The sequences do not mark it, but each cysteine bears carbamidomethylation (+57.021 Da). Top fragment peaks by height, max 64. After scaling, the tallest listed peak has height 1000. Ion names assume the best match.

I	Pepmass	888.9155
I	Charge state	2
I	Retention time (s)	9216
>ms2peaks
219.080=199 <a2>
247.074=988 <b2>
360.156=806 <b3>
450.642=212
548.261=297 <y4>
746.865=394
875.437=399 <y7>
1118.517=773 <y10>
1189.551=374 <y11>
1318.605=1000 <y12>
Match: DMLVEAGADVLDNQMR (90%)
Chemical formula: C72H121N21O27S2; Theoretical neutral mass: 1775.8182 Da; Mass error: -1.0 ppm; Intensity explained: 89%; Precursor neutral mass: 1775.816 Da; Residues the ladder does not order: D1-M2, G7-D9, V10-D12, N13-R16

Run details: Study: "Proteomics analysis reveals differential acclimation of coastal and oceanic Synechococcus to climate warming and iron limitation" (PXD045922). Protease for the digest: trypsin. Instrument | Q Exactive.